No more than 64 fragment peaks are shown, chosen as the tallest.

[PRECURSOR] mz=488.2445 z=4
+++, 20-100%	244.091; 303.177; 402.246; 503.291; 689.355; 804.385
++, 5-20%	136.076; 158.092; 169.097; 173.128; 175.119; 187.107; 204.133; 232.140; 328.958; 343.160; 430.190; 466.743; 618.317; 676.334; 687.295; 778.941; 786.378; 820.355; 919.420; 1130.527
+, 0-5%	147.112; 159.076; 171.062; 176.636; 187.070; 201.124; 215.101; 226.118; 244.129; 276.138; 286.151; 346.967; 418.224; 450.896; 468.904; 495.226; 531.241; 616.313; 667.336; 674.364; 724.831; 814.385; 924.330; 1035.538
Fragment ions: {"y1-NH3": 158.092, "internal-AD-CO": 159.076, "internal-TV-CO": 173.128, "y1": 175.119, "internal-AD": 187.070, "a2": 187.107, "internal-TV": 201.124, "b2": 215.101, "y2": 232.140, "internal-DQ": 244.091, "internal-DK": 244.129, "y3-NH3": 286.151, "y3": 303.177, "b3": 343.160, "y4": 402.246, "internal-DKAD": 430.190, "y9++": 466.743, "y5": 503.291, "y6": 618.317, "y7": 689.355, "b7-H2O": 786.378, "b7": 804.385, "b8": 919.420}
Hits: {"VDQFDKADVKDADTVAGR": "firm"}
PTMs: none
Monoisotopic mass: 1948.9490 Da
Explained intensity: 76%
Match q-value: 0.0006
Precursor neutral mass: 1948.949 Da
Stretches of unproven order: V1-D2, F4-A7, K10-D11

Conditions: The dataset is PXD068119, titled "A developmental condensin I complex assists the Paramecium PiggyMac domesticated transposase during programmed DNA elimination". The sample analysed here came from Paramecium tetraurelia. Proteins were digested with trypsin. Acquisition was done on timsTOF Pro 2.